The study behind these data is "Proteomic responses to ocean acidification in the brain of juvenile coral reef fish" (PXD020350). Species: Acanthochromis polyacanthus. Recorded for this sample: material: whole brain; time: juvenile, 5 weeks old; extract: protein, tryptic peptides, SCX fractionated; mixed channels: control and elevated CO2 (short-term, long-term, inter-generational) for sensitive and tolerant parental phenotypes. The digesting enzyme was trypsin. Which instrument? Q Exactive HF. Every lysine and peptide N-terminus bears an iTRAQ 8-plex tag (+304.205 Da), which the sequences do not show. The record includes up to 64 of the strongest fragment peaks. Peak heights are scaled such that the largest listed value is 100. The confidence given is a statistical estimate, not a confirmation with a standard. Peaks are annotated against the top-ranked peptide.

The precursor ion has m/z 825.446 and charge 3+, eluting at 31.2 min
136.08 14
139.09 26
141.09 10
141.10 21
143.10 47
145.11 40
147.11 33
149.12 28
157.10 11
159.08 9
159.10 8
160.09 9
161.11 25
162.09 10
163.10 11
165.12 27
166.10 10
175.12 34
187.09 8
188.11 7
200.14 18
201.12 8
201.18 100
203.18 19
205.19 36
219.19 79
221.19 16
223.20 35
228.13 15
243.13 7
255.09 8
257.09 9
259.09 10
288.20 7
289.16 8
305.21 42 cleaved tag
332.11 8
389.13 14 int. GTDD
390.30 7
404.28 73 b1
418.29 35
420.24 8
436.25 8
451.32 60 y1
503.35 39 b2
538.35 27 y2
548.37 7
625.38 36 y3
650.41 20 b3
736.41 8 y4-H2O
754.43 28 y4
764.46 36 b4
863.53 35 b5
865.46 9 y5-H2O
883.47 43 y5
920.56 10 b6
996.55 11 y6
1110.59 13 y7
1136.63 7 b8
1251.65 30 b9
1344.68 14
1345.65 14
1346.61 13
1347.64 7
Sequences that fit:
* VVFNVGTDDINIEESSK: 99%
Calculated monoisotopic mass: 2473.3162 Da
Matched intensity: 38%
Bond coverage: 15 of 16
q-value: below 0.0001
Order not fixed by the main ion series: T7-D8